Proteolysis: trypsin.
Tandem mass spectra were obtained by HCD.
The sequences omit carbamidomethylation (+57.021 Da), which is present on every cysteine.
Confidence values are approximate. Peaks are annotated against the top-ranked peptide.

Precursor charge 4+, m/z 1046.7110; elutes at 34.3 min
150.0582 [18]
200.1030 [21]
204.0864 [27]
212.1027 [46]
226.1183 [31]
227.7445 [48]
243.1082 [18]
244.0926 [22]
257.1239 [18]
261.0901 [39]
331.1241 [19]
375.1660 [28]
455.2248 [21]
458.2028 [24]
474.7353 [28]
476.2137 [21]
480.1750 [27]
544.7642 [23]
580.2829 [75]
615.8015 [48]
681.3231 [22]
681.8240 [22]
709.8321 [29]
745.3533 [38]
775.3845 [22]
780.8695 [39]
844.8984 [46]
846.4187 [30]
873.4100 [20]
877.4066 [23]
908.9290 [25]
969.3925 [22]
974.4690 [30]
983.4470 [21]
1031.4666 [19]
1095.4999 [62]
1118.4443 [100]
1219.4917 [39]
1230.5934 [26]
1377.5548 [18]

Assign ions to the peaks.
150.0582 → y1
480.1750 → y4
1118.4443 → y9
1219.4917 → y10
1377.5548 → y12
212.1027 → b2
775.3845 → b7
846.4187 → b8
544.7642 → b10(2+)
580.2829 → b11(2+)
1230.5934 → b12
615.8015 → b12(2+)
681.3231 → b13(2+)
709.8321 → b14(2+)
745.3533 → b15(2+)
780.8695 → b16(2+)
844.8984 → b17(2+)
873.4100 → b18(2+)
908.9290 → b19(2+)
1031.4666 → b21(2+)
1095.4999 → b22(2+)
261.0901 → y2-18
200.1030 → internal QA
226.1183 → internal QP
243.1082 → internal QN
244.0926 → internal NE
257.1239 → internal QQ
331.1241 → internal SNE
375.1660 → internal PNY
455.2248 → internal QPQT
476.2137 → internal TPNY
681.8240 → b13(2+)+i

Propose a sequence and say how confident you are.
NPHVQQAAQNAAMGAAQGAMNQPQTQYSATPNYTYSNEM
Confidence: almost certain

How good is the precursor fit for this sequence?
The m/z should be 1046.7127 in theory, so the error is -1.7 ppm.

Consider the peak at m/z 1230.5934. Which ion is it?
m/z 1230.5934 = b12; the first 12 residues (NPHVQQAAQNAA), charge 1+.